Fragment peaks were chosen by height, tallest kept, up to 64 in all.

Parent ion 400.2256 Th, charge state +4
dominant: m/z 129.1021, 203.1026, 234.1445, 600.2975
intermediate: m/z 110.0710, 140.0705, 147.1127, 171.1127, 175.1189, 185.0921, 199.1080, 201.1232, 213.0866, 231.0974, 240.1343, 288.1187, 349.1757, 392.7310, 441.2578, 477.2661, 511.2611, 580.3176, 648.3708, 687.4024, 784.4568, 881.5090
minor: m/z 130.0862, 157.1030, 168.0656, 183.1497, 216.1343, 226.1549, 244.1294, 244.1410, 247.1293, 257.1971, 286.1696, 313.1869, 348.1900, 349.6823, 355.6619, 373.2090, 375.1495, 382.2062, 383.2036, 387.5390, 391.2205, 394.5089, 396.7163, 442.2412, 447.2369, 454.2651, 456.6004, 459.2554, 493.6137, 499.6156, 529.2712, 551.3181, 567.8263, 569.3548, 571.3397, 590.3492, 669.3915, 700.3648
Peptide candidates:
1. TETEKKPPPIKDSK, confident, 99%
Precursor error: +0.6 ppm
Explained intensity: 56%
Cleavages seen: 11 of 13
Order taken from the database: T3-E4
Fragment annotation: y1-H2O 129.10, y1-NH3 130.09, y1 147.11, a2 203.10, b2-H2O 213.09, y2-H2O 216.13, int(KP) 226.15, b2 231.10, y2 234.14, int(KD) 244.13, int(KK) 257.20, y3 349.18, y7 2+ 392.73, y8 2+ 441.26, b8-H2O 2+ 447.24, int(PIKD) 454.27, y12 3+ 456.60, y4-H2O 459.26, y4 477.27, y13 3+ 499.62, int(PPIKD) 551.32, y10 2+ 569.35, y5 590.35, int(PPPIKD) 648.37, y6-H2O 669.39, y6 687.40, y7 784.46, y8 881.51

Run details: The sample is from Homo sapiens. Sample details: clinical group: histologically normal; time: adult; material: frontal cortex; extract: basic reversed-phase peptide fractionation; method: basic reversed-phase fractionation, LTQ Orbitrap Elite; fraction: 03. The sample was digested using trypsin. These are HCD spectra.